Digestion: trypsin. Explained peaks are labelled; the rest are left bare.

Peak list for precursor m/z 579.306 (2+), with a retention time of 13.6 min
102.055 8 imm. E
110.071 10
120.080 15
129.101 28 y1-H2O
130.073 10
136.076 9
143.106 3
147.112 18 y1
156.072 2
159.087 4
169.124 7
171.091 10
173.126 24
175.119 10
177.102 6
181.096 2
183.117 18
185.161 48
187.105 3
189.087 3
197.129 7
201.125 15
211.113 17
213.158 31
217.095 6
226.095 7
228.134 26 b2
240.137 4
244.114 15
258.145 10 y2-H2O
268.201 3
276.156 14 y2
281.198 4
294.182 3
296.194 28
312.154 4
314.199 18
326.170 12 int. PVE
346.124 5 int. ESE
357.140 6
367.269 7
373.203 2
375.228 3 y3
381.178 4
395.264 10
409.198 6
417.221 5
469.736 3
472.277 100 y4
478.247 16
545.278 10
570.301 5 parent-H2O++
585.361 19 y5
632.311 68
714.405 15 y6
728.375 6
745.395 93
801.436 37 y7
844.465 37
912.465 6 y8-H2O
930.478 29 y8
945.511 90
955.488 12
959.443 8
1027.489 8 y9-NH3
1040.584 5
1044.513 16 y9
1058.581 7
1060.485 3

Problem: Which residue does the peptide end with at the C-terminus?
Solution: Lysine (K).

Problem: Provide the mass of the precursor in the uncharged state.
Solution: Evaluating 2 × (m/z − 1.00728) gives 1156.597 Da.

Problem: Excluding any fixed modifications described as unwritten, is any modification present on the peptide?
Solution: No.

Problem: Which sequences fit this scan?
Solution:
1. LNESEIPVEK | almost certain, 99%
Likely co-fragmented peptide: VLTVISQNQR/2 at m/z 579.34, with y1 175.119, b2 213.158, y3 417.221, y4 545.278, y5 632.311, y6 745.395, y7 844.465, y8 945.511